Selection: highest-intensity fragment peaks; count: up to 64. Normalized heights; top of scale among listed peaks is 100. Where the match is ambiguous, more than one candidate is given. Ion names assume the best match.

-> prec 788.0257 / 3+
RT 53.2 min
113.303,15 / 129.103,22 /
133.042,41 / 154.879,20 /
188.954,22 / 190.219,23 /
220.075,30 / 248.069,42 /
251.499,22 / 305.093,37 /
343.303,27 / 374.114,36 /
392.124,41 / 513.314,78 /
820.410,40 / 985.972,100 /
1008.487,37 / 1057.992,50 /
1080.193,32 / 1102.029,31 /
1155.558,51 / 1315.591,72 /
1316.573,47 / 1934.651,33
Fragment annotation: y5 513.314; y7 820.410; y9 1008.487; y10 1155.558; y11 1315.591; y17^2 985.972; y19^2 1057.992; b2 248.069; b3 305.093; b4 392.124; b4-H2O 374.114; a1 133.042; a2 220.075
Assignment: C(+57.02)SGSPTETVKC(+57.02)FSTFC(+57.02)PIAGR, 90%
Mods: carbamidomethylation on C1, carbamidomethylation on C11 and carbamidomethylation on C16
Elemental formula: C99H156N28O33S3
Precursor mass error: +0.0 ppm
Explained intensity: 69%
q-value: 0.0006
Stretches of unproven order: C1-S2, P5-K10, S13-T14, F15-C16, P17-R21

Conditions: The sample comes from Lepeophtheirus salmonis. The study characterises major vault protein paralogues in the salmon louse and their expression across tissues. A single gel band at about 100 kDa from cement of adult female lice was analysed by proteomics to identify the protein. Recorded for this sample: material: cement (egg string material); time: adult female; extract: SDS-PAGE gel band at 100 kDa. Proteins were cut into peptides with trypsin. Spectra were recorded on Orbitrap Eclipse using HCD fragmentation.